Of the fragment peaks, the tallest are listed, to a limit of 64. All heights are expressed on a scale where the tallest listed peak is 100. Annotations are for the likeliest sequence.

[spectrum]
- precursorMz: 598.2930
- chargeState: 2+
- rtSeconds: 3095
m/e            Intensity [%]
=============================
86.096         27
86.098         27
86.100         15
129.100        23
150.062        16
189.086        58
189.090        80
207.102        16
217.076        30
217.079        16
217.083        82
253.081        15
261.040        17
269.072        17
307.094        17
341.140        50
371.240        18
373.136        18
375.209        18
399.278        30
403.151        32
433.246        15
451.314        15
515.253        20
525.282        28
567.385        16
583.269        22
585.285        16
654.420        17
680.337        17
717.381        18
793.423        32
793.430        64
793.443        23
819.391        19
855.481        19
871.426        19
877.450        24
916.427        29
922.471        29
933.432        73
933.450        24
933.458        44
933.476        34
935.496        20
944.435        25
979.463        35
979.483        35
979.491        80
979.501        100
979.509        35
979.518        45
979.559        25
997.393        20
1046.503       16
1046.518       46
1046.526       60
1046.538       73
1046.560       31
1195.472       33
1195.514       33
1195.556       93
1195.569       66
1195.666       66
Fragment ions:
| m/z | ion |
|---|---|
| 793.44 | y6 |
| 922.47 | y7 |
| 979.50 | y8 |
| 217.08 | b2 |
| 403.15 | b4 |
| 819.39 | b7 |
| 933.45 | b8 |
| 1046.53 | b9 |
| 916.43 | b8-NH3 |
| 515.25 | b9-NH3++ |
| 189.09 | a2 |
| 86.10 | immonium L/I |
Best candidate: SEGEIRFNLM
Certainty: 99%
Other candidates: n/a
Modifications: none
Chemical formula: C51H82N14O17S
Mass error: +1.0 ppm
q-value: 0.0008
Protein: Ubiquitin carboxyl-terminal hydrolase isozyme L5 (UCHL5, Q9Y5K5)
Residues: 212-221
Protein's organism: Homo sapiens
Precursor neutral mass: 1194.571 Da
Stretches of unproven order: S1-E2, I5-F7

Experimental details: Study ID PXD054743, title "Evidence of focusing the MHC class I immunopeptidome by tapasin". Sample from Homo sapiens. The study asks whether the peptide-editing chaperone tapasin focuses the MHC class I peptide repertoire toward high-affinity ligands. MHC class I peptides were eluted from 721.220 cells engineered to express tapasin and one of three closely related allomorphs: HLA-B*44:02 (tapasin dependent), HLA-B*44:05 (tapasin independent) or HLA-B*44:05 W147A (tapasin dependent). The peptides of each line were fractionated into pools and analysed by mass spectrometry. Recorded for this sample: strain: LCL 721.220; material: B-lymphoblast cell line; genotype: HLA-B*44:05 with tapasin; extract: MHC class I immunoaffinity purified peptides, acid eluted; fraction: 4. Prep note: protease digestion skipped. Source instrument: TripleTOF 5600.